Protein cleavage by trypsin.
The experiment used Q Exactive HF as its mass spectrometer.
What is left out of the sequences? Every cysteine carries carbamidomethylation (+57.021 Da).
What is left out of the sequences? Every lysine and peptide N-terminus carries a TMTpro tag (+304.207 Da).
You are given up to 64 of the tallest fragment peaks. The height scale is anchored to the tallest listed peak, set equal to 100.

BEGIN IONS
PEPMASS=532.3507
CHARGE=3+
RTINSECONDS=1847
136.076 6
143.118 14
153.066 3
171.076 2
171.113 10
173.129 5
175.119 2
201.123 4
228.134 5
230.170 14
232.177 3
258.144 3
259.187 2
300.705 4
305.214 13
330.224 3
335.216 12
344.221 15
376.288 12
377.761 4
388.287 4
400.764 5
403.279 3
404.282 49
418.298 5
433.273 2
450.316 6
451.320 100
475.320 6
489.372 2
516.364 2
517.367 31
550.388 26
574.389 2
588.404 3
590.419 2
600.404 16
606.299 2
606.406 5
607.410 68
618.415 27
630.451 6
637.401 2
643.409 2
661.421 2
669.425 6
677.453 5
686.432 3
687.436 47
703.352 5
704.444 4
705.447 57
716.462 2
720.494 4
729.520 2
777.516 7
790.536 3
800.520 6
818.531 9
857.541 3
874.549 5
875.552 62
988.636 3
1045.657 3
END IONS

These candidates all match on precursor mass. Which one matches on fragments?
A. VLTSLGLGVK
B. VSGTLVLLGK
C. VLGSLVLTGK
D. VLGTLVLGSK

Best fit: A
The number of matched b and y ions is 13 for A, 2 for B, 5 for C and 4 for D.

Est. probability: 99%
Identified fragments:
m/z 143.118: internal LG-28
m/z 171.113: internal LG
m/z 173.129: internal SL-28
m/z 201.123: internal SL
m/z 228.134: internal GLG
m/z 258.144: internal SLG
m/z 305.214: cleaved tag
m/z 376.288: a1
m/z 404.282: b1
m/z 451.320: y1
m/z 489.372: a2
m/z 517.367: b2
m/z 550.388: y2
m/z 590.419: a3
m/z 600.404: b3-18
m/z 607.410: y3
m/z 618.415: b3
m/z 677.453: a4
m/z 687.436: b4-18
m/z 705.447: b4
m/z 720.494: y4
m/z 777.516: y5
m/z 790.536: a5
m/z 800.520: b5-18
m/z 818.531: b5
m/z 857.541: b6-18
m/z 875.552: b6
m/z 988.636: b7
m/z 1045.657: b8